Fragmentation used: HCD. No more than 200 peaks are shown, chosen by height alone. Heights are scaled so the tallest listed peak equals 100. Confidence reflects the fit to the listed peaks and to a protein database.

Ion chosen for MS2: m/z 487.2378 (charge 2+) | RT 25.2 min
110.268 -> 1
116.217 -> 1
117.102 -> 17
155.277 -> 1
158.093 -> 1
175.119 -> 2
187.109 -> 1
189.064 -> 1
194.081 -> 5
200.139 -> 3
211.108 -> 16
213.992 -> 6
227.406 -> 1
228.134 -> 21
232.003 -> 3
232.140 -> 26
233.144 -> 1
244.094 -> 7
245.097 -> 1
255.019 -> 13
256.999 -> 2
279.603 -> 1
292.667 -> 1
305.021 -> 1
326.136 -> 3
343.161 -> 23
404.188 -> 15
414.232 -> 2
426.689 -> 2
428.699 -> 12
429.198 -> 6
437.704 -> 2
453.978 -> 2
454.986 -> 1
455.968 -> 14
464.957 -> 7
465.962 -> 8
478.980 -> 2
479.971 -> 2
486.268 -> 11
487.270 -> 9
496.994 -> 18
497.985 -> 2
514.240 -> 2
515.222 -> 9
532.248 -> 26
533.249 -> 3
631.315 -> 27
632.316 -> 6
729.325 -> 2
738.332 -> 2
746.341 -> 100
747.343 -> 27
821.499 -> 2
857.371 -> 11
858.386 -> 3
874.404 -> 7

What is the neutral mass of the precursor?
In daltons, 972.461, from (m/z − 1.00728) × 2.

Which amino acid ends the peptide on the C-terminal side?
Arginine, R.

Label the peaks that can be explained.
[(175.12, "y1+ +R"), (232.14, "y2+ +G"), (404.19, "y4+ +GD"), (532.25, "y5+ +Q"), (631.32, "y6+ +V"), (746.34, "y7+ +D"), (874.40, "y8+ +Q"), (437.70, "y8++"), (228.13, "b2+ +VQ"), (343.16, "b3+ +D"), (158.09, "y1-NH3+"), (514.24, "y5-H2O+"), (515.22, "y5-NH3+"), (857.37, "y8-NH3+"), (428.70, "y8-H2O++"), (211.11, "b2-NH3+"), (326.14, "b3-NH3+"), (200.14, "a2+"), (244.09, "internal-QD"), (233.14, "y2+ isotope"), (245.10, "internal-QD isotope"), (429.20, "y8-H2O++ isotope"), (533.25, "y5+ isotope"), (632.32, "y6+ isotope"), (747.34, "y7+ isotope")]

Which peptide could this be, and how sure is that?
VQDVQGDGR
Certainty: secure, 99%
Other candidates: none in contention